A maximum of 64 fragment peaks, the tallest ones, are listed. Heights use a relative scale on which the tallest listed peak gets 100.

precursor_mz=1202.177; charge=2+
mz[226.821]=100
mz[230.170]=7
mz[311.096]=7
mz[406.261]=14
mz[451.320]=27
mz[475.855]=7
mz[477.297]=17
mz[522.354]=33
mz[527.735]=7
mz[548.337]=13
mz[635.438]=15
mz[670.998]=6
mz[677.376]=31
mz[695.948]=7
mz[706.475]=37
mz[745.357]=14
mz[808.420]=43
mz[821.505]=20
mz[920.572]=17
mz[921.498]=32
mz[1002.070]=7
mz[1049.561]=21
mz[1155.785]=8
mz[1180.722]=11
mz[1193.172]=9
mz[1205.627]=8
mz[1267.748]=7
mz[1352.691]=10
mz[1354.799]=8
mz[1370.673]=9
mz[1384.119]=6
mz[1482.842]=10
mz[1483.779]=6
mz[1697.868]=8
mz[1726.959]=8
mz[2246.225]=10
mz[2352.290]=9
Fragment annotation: 451.320 -> y1 +K[TMTpro], 522.354 -> y2 +A, 635.438 -> y3 +I, 706.475 -> y4 +A, 821.505 -> y5 +D, 920.572 -> y6 +V, 1180.722 -> y8 +FL, 1267.748 -> y9 +S, 1354.799 -> y10 +S, 1482.842 -> y11 +Q, 1726.959 -> y13 +MI, 406.261 -> b1 +[TMTpro]-T, 477.297 -> b2 +A, 548.337 -> b3 +A, 677.376 -> b4 +E, 808.420 -> b5 +M, 921.498 -> b6 +I, 1049.561 -> b7 +Q, 1370.673 -> b10 +SSF, 1483.779 -> b11 +L, 1697.868 -> b13 +VD, 1205.627 -> b9-H2O, 1352.691 -> b10-H2O, 1193.172 -> precursor-H2O^2
Top hit: [TMTpro]-TAAEMIQSSFLVDAIAK[TMTpro]
Assignment confidence: 99%
PTMs: a TMTpro tag on the N-terminus and a TMTpro tag on K17; Theoretical neutral mass: 2402.3376 Da; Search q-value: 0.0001; Protein: Trigger factor (tig, Q6MH01); Position in protein: 347-363; Taxon: Bdellovibrio bacteriovorus; Stretches of unproven order: none

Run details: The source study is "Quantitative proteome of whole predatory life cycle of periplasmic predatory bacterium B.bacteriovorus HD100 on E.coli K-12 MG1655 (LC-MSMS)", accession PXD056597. The sample under study is from Bdellovibrio bacteriovorus HD100. Sample conditions: strain: HD100 and K-12 MG1655; material: cell pellet; genotype: wild type; medium: Ca/HEPES buffer. Cleavage enzyme: trypsin. Acquired on Orbitrap Fusion Lumos.